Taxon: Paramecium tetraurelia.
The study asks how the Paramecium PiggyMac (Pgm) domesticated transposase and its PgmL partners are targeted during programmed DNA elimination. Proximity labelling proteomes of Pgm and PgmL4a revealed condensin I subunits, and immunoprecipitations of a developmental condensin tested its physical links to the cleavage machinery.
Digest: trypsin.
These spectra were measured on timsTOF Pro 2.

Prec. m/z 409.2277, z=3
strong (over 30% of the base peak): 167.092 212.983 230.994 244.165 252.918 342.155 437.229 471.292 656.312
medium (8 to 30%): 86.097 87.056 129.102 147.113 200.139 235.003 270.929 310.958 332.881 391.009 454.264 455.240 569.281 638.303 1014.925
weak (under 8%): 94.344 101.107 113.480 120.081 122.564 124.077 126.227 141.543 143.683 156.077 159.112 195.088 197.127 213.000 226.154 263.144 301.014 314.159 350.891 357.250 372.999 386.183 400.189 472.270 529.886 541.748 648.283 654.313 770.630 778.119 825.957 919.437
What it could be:
1) H[Carbamidomethyl]FLNSVNLPK (70%)
2) [Carbamidomethyl]-HFLNSVNLPK (15%)
Localization is not certain.
Precursor neutral mass: 1224.661 Da
Peak identities (top candidate): 147.11 y1; 244.17 y2; 357.25 y3; 471.29 y4; 342.16 b2; 455.24 b3; 569.28 b4; 656.31 b5; 129.10 y1-H2O; 226.15 y2-H2O; 454.26 y4-NH3; 437.23 b3-H2O; 638.30 b5-H2O; 167.09 a1; 314.16 a2; 86.10 L/I immonium; 87.06 N immonium; 101.11 K immonium; 120.08 F immonium